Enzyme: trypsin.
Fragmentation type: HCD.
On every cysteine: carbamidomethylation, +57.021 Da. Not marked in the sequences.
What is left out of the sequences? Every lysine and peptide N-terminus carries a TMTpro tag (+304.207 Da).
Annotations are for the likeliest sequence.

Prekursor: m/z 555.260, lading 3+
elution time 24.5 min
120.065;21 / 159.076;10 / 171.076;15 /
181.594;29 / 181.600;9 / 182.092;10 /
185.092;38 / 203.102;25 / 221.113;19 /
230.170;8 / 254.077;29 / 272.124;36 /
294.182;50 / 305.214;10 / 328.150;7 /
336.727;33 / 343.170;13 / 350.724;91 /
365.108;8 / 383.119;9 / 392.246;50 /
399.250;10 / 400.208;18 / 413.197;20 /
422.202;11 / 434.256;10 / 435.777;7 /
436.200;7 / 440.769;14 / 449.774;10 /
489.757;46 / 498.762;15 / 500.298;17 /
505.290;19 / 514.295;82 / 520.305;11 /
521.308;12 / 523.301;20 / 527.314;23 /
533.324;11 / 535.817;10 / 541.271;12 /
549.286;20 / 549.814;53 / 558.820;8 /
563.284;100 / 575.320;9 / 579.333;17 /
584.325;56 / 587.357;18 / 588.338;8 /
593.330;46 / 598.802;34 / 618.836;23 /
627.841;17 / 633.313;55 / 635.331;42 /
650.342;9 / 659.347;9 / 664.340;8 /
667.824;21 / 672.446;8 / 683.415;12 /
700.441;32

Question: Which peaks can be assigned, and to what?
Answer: 120.065 y1+, 221.113 y2+, 343.170 b3++, 498.762 b6++, 563.284 b7++, 598.802 b8++, 203.102 y2-H2O+, 587.357 b3-H3PO4+, 294.182 b3-H3PO4++, 700.441 b4-H3PO4+, 350.724 b4-H3PO4++, 399.250 b5-H3PO4++, 449.774 b6-H3PO4++, 489.757 b6-H2O++, 514.295 b7-H3PO4++, 549.814 b8-H3PO4++, 593.330 b9-H3PO4++, 633.313 b9-H2O++, 159.076 internal AS, 328.150 internal PTE, 305.214 cleaved tag

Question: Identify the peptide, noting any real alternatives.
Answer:
  RGS(+79.97)LPTEASCTT, probability 0.99

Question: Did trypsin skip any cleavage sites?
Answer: Missed cleavages: 1; C-terminal to R1.